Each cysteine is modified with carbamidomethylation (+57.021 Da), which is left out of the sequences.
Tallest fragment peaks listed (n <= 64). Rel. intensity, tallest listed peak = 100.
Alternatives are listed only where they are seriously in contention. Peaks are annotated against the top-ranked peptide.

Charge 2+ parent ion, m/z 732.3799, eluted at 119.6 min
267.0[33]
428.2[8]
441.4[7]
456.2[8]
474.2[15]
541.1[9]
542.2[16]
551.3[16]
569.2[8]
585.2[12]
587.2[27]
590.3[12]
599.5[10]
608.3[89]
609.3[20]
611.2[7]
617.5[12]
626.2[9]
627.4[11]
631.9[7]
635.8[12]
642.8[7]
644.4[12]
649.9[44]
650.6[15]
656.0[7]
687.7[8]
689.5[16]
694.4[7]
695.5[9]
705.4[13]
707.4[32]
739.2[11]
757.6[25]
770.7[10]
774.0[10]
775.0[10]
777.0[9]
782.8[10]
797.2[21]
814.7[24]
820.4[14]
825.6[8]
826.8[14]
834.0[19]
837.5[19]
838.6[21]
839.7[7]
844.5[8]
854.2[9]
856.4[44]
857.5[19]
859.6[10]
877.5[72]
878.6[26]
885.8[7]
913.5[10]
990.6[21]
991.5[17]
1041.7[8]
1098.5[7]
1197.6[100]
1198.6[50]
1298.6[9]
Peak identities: 267.0 = y_2 +TF | 551.3 = y_5 +KGV | 608.3 = y_6 +G | 707.4 = y_7 +V | 820.4 = y_8 +L | 877.5 = y_9 +G | 990.6 = y_10 +L | 617.5 = y_12(2+) +GW | 474.2 = b_4 | 587.2 = b_5 +L | 856.4 = b_8 +GLV | 913.5 = b_9 +G | 1098.5 = b_11 +KG | 1197.6 = b_12 +V | 599.5 = b_12(2+) | 1298.6 = b_13 +T | 649.9 = b_13(2+) | 590.3 = y_6-H2O | 456.2 = b_4-H2O | 569.2 = b_5-H2O | 626.2 = b_6-H2O | 609.3 = y_6+i | 857.5 = b_8+i | 878.6 = y_9+i | 1198.6 = b_12+i
Best candidate: DDGWLGLVGKGVTF
Match probability: 99%
Chemical formula: C68H102N16O20
Calculated monoisotopic mass: 1462.7456 Da
Mass error: -0.3 ppm
Share of listed intensity explained: 61%
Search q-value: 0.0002
Precursor neutral mass: 1462.745 Da
Order not shown by the fragments: G3-W4, K10-G11

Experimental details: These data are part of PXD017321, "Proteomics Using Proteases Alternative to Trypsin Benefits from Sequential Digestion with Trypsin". Origin (species): Schizosaccharomyces pombe OY26. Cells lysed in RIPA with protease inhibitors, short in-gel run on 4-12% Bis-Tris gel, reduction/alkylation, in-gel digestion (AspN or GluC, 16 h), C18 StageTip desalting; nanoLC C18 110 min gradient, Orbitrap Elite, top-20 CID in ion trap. For digestion, Asp-N was used. Instrument: LTQ Orbitrap Elite (fragmentation by CID). MS2 resolution: low (0.5 m/z tolerance).